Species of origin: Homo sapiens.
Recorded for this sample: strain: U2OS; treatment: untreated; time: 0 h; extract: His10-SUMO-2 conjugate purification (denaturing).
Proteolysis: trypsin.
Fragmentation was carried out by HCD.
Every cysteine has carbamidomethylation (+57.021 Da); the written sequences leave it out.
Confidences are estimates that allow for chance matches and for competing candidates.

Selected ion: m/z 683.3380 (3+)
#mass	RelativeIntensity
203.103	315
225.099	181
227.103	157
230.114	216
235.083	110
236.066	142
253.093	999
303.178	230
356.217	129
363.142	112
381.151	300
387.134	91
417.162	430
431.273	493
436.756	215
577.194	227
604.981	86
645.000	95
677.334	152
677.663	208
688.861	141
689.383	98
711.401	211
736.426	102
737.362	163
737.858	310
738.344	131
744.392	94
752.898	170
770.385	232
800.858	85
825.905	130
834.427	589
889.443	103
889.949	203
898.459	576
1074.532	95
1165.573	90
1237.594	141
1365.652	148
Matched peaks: a2 (225.099); b2-H2O (235.083); b2 (253.093); b3-H2O (363.142); b3 (381.151); y3 (431.273); y7++ (436.756); p-H2O+++ (677.334); p-NH3+++ (677.663); y11++ (688.861); y12++ (752.898); b13-NH3++ (800.858); y13++ (834.427); y14-NH3++ (889.949); y14++ (898.459)
What it could be: {"DHQYQFLEDAVRN[Deamidated]QRK": "85%", "anything else": "15%"}
Modifications: deamidation on N13 | Chemical formula: C88H134N28O29 | Calculated mass: 2046.9872 Da | Precursor mass error: +2.4 ppm | Matched intensity: 52% | Cleavages seen: 6 of 15 | Precursor neutral mass: 2046.992 Da | Residues whose order the peaks leave open: D1-H2, F6-D9, A10-N13, Q14-K16